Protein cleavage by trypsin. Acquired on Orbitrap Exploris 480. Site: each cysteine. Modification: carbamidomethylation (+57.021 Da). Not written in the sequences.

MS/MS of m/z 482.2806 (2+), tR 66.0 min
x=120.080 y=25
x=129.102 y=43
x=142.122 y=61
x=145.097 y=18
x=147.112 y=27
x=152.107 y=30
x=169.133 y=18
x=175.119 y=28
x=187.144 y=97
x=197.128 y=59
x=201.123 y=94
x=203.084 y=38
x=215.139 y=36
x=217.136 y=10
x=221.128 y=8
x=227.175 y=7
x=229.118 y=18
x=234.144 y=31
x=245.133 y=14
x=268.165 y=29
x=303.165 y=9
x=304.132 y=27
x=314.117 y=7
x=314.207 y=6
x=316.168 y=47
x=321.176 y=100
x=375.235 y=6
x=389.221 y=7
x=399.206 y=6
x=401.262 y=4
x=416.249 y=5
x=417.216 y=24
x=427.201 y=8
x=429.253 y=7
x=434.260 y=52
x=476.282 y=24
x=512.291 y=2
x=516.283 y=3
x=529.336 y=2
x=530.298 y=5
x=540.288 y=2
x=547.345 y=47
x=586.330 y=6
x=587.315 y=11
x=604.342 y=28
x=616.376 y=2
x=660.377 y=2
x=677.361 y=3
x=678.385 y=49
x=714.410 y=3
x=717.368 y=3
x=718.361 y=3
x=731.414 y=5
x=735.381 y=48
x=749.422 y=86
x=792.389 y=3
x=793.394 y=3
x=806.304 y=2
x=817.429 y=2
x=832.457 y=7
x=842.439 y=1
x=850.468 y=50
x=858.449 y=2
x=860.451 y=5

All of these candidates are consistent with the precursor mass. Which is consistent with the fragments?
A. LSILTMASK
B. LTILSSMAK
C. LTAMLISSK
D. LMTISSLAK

Choice C, LTAMLISSK. Ion types: b and y; matched: 5 for A, 4 for B, 11 for C and 3 for D.

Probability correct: 99%
What each peak is:
147.11 y1
234.14 y2
321.18 y3
434.26 y4
547.35 y5
678.39 y6
749.42 y7
850.47 y8
215.14 b2
417.22 b4
530.30 b5
129.10 y1-H2O
303.17 y3-H2O
416.25 y4-H2O
529.34 y5-H2O
660.38 y6-H2O
731.41 y7-H2O
832.46 y8-H2O
197.13 b2-H2O
268.17 b3-H2O
399.21 b4-H2O
512.29 b5-H2O
187.14 a2
389.22 a4
201.12 internal IS
203.08 internal AM
217.14 internal ML-CO
227.18 internal LI
245.13 internal ML
304.13 internal TAM
314.21 internal LIS
316.17 internal AML
429.25 internal AMLI